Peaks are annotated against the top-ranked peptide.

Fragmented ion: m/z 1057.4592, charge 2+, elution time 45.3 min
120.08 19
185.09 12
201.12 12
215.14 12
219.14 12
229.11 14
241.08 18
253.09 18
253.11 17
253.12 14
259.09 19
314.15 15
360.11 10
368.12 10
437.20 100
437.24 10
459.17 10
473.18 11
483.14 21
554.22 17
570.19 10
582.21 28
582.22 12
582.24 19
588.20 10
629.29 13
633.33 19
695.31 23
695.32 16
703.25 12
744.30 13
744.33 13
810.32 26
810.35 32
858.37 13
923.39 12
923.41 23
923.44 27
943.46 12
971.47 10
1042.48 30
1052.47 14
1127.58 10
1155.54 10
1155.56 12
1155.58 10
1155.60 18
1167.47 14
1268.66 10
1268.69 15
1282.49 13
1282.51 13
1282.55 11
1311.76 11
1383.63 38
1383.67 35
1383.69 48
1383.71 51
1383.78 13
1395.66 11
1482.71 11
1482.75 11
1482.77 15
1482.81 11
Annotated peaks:
b2 +HD	253.09
b3 +D	368.12
b4 +D	483.14
b5 +V	582.21
b6 +I	695.31
b7 +D	810.32
b8 +I	923.41
b9 +E	1052.47
b10 +D	1167.47
b11 +D	1282.51
y2-H2O	259.09
a5	554.22
Suggested sequence: HDDDVIDIEDDLDDVIEE (very strong)
Modified residues: none
Molecular formula: C87H132N20O41
Calculated monoisotopic mass: 2112.8859 Da
Error: +8.5 ppm
Matched intensity: 20%
Organism: Homo sapiens
Probably co-isolated: DIREDDNIAIIDVPVPSFS (2+), giving y2 253.12, y4 437.20, b5 629.29, y6 633.33, b6 744.33, b7 858.37, b9 1042.48, b10 1155.56, b11 1268.66, b12 1383.69, b13 1482.75

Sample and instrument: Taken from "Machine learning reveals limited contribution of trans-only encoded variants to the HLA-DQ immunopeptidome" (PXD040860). The sample was prepared from Homo sapiens. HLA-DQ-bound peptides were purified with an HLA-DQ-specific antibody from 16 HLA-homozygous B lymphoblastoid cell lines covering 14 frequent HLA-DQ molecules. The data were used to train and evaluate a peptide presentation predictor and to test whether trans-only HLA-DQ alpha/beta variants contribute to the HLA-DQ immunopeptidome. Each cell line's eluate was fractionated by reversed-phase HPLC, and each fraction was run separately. Conditions of this sample: run type: fraction series; strain: IHW09063; material: HLA-homozygous B lymphoblastoid cells; medium: RPMI with 15% fetal bovine serum and sodium pyruvate; extract: HLA-DQ-bound peptides (SPVL3 antibody affinity eluate); fraction: RP-HPLC fraction 25. There was no protease digestion in this experiment. These spectra were measured on TripleTOF 5600.